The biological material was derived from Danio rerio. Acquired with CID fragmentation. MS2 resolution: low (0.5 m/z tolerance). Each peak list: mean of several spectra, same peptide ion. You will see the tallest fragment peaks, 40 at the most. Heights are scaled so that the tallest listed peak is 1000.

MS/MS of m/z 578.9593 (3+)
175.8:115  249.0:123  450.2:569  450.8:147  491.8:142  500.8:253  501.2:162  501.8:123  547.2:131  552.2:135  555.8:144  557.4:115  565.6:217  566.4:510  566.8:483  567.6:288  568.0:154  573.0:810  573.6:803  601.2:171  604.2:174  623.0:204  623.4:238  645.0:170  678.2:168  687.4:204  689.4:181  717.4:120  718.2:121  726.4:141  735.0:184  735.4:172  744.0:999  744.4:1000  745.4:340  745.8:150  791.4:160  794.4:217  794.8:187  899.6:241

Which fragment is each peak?
y13 2+ 744.0; prec-H2O 3+ 573.0; y8 2+ 450.2; y10 2+ 566.4; y9 2+ 500.8; y8 899.6; y14 2+ 794.4; y11 2+ 623.0; y6 689.4; b5 604.2; b6 735.4; b13 2+ 726.4; b2 249.0; b6-H2O or b13-H2O 2+ 717.4; y5-H2O or y10-H2O 2+ 557.4

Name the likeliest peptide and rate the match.
FTNQLMTPLNFSGHK
Confidence: almost certain, 99%

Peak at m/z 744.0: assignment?
mz=744.0; ion=y13 2+; description=the last 13 residues (NQLMTPLNFSGHK), charge 2+

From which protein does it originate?
ATP synthase F(0) complex subunit a (mt-atp6, Q9MIY5), residues 54 to 68.